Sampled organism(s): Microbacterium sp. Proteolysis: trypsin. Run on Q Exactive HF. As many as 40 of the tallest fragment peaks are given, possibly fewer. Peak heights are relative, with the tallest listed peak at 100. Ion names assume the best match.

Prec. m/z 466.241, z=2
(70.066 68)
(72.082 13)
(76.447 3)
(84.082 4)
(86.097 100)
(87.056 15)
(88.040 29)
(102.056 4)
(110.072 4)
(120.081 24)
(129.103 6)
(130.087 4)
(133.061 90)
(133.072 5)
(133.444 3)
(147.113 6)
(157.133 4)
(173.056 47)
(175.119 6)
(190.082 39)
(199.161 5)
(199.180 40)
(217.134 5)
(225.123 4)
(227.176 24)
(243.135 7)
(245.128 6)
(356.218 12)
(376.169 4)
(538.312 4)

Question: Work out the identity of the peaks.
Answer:
| m/z | ion |
|---|---|
| 133.061 | y1 |
| 190.082 | y2 |
| 227.176 | b2 |
| 356.218 | b3 |
| 173.056 | y2-NH3 |
| 199.180 | a2 |
| 225.123 | internal IE-H2O |
| 243.135 | internal IE |
| 86.097 | L/I immonium |
| 87.056 | N immonium |
| 88.040 | D immonium |
| 102.056 | E immonium |

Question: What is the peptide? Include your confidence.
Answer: LIELDSAGN, probability 98%

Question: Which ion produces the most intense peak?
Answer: What appears at m/z 86.097 is L/I immonium, namely the immonium ion of leucine or isoleucine.